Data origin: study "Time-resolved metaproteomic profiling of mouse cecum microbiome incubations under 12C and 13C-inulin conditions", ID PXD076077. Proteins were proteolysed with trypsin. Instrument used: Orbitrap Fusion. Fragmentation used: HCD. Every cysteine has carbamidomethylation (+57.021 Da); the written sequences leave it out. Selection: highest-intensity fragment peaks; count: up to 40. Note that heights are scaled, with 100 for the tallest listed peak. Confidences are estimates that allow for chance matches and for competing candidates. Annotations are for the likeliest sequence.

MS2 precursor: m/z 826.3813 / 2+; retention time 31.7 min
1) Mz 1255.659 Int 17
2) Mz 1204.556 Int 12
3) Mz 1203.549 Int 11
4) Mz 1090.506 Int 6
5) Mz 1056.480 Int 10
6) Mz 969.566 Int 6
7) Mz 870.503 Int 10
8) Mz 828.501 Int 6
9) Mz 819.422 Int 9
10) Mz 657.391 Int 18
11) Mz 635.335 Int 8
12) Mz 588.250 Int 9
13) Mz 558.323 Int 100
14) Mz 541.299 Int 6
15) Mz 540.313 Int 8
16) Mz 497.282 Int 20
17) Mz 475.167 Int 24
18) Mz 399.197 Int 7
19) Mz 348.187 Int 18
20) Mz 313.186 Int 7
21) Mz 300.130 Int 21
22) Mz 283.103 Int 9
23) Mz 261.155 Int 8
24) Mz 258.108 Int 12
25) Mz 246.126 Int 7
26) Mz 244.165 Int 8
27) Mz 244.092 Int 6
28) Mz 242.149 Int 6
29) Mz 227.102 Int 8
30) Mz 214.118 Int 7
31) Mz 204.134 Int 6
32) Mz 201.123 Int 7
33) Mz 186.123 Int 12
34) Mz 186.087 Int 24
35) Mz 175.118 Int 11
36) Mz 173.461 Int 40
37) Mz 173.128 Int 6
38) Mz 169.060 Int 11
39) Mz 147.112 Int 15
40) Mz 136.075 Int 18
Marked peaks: 175.12 = y1, 497.28 = y5, 1056.48 = y10, 1203.55 = y11, 1204.56 = y11 isotope
Leading candidate: TTM(+15.99)VFGQMNEPPGAR
Posterior probability: 0.90
Modified residues: oxidation on M3
Explained intensity: 12%
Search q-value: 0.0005
Order taken from the database: T1-V4, G6-E10, P11-A14